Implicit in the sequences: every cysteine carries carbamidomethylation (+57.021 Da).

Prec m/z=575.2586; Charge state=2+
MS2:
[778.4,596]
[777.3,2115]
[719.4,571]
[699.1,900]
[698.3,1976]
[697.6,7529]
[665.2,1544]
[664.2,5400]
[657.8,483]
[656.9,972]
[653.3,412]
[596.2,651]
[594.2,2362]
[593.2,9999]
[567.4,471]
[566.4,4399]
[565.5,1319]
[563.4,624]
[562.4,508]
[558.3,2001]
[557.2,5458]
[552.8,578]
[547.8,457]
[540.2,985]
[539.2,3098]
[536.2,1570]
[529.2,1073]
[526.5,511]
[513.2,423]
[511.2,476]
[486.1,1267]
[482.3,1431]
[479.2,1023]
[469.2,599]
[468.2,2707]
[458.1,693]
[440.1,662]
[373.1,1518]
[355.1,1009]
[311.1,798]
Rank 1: EGWLAGGGCSR
Confidence in the match: 0.99
Lower-ranked matches: none close
Modified residues: only the fixed ones | Formula: C47H72N16O16S | Calculated mass: 1148.5033 Da | Bond coverage: 6 of 10 | Species: Chlamydomonas reinhardtii | Precursor neutral mass: 1148.503 Da | Order not fixed by the main ion series: E1-G2, G8-R11
Peak identities: 593.2 y6, 557.2 b5, 664.2 y7, 566.4 precursor-H2O++, 539.2 b5-H2O, 468.2 b4-H2O, 594.2 y6 M+1, 777.3 y8, 558.3 b5 M+1, 536.2 y5, 665.2 y7 M+1, 373.1 b3, 482.3 y9++, 486.1 b4, 479.2 y4, 355.1 b3-H2O, 540.2 b5-H2O M+1, 458.1 a4, 596.2 b6-H2O, 778.4 y8 M+1, 653.3 b7-H2O

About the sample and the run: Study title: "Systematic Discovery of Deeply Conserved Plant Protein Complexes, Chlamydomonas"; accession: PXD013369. The sample under study is from Chlamydomonas reinhardtii. The sample: run type: fraction series; strain: UTEX 2337 (cell wall-less); material: whole cells; extract: nuclear extract (CelLytic PN kit); method: size exclusion fractionation (BioSep-SEC-s4000), Orbitrap Fusion; fraction: 14. enzyme=trypsin. The fragment scans are low resolution (about ±0.5 m/z).